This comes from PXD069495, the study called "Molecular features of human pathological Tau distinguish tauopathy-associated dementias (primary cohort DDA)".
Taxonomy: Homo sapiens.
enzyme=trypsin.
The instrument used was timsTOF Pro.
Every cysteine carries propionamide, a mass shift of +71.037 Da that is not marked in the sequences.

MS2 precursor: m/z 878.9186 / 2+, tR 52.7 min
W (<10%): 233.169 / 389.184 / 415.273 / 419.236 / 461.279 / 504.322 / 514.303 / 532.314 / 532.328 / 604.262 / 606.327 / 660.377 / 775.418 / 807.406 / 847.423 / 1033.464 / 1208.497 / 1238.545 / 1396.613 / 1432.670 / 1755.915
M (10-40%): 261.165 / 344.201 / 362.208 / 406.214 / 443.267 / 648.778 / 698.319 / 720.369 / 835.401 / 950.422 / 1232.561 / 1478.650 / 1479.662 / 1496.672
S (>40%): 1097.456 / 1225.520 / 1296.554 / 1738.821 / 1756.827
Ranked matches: {"IFTVAQM(ox)DDNSIQMK": 0.99}
Mods: oxidation on M7
Error: +3.1 ppm
Explained intensity: 85%
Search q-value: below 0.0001
Precursor neutral mass: 1755.823 Da
Stretches of unproven order: I1-F2, M14-K15
Fragment matches:
1756.827  parent+
1296.554  y11+
1225.520  y10+
1097.456  y9+
1496.672  y13+
362.208  b3+
406.214  y3+
344.201  b3-H2O+
698.319  y12++
648.778  y11++
950.422  y8+
835.401  y7+
1479.662  b13+
1478.650  y13-H2O+
443.267  b4-H2O+
1232.561  y11-CH4SO+
720.369  y6+
514.303  b5-H2O+
606.327  y5+
807.406  b7+
389.184  y3-NH3+
1238.545  b11+
504.322  a5+
660.377  b6+
532.314  b5+
604.262  y10-H2O++
461.279  b4+
1208.497  y10-NH3+
1432.670  y13-CH4SO+
233.169  a2+
1033.464  y9-CH4SO+